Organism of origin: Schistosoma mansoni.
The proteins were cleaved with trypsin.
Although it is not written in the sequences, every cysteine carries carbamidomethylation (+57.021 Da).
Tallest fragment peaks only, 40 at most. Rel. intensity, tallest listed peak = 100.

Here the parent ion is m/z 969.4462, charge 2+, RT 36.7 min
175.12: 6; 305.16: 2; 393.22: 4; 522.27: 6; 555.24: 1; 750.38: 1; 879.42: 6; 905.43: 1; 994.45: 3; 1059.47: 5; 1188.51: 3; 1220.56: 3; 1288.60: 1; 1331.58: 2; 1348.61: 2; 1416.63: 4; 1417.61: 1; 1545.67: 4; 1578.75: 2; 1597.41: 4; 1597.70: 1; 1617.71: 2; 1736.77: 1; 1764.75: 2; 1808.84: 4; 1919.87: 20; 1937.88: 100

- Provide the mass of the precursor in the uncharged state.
  1936.878 Da = 2 × (m/z − 1.00728).

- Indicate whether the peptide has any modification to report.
  Modifications to report: none.

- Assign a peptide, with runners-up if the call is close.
  ETENVQSRDEVEEAFR, 99%

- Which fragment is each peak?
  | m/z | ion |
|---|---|
| 175.12 | y1+ |
| 393.22 | y3+ |
| 522.27 | y4+ |
| 750.38 | y6+ |
| 879.42 | y7+ |
| 994.45 | y8+ |
| 1578.75 | y13+ |
| 1808.84 | y15+ |
| 1059.47 | b9+ |
| 1188.51 | b10+ |
| 1416.63 | b12+ |
| 1545.67 | b13+ |
| 305.16 | y2-NH3+ |
| 1220.56 | y10-NH3+ |
| 1348.61 | y11-NH3+ |
| 555.24 | b5-H2O+ |
| 1937.88 | precursor+ |